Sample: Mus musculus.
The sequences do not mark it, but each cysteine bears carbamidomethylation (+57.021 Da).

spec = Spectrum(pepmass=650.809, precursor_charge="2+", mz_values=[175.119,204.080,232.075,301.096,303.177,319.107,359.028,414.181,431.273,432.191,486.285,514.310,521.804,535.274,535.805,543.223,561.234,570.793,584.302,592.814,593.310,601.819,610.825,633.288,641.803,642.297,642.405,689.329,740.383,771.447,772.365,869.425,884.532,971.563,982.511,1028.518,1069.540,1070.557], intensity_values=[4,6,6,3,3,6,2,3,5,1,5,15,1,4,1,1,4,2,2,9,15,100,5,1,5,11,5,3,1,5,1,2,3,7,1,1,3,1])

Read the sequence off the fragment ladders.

The neutral mass calculated from the precursor m/z 650.809 and charge 2+ is 1299.603 Da.

y ions in order from the C-terminus, measured from water plus a proton (19.018):
y1 175.119: +156.101 = R
y2 303.177: +128.058 = Q
y3 431.273: +128.096 = K
y 740.383: +309.110 = residues not identified by this step
y 869.425: +129.042 = E
y 982.511: +113.086 = L/I
y 1069.540: +87.029 = S
Gap from the last y ion to MH+: 231.07 = a gap (could be A + C(+57.02), in either order)

For the b series, read from the N-terminus and start from a proton (1.007):
b2 232.075: +231.068 = a gap (could be A + C(+57.02), in either order)
b3 319.107: +87.032 = S
b4 432.191: +113.084 = L/I
b5 561.234: +129.043 = E
b6 689.329: +128.095 = K

Between the cleavages of b 689.329 and y 431.273, by the precursor mass: 181.02 = T(+79.97)

Reading, N- to C-terminus: [231.068 Da]SLEKT(+79.97)KQR (unresolved stretches are given as masses). L = Leu or Ile.

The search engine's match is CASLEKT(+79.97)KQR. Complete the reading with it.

Gap 231.068 -> C(+57.02)A (231.068)
Total: 1299.601 Da calculated, 1299.603 Da from the precursor.

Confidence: 99%
Peak identities: 175.12 y1+, 204.08 a2+, 232.08 b2+, 301.10 b3-H2O+, 303.18 y2+, 319.11 b3+, 414.18 b4-H2O+, 431.27 y3+, 432.19 b4+, 486.29 y8-H3PO4++, 514.31 y4-H3PO4+, 521.80 y9-H3PO4++, 535.27 y8++, 543.22 b5-H2O+, 561.23 b5+, 570.79 y9++, 601.82 precursor-H3PO4++, 641.80 precursor-H2O++, 642.30 precursor-NH3++, 642.41 y5-H3PO4+, 689.33 b6+, 740.38 y5+, 771.45 y6-H3PO4+, 772.37 b7-H3PO4+, 869.43 y6+, 884.53 y7-H3PO4+, 971.56 y8-H3PO4+, 982.51 y7+, 1028.52 b9-H3PO4+, 1069.54 y8+, 1070.56 y8+ iso1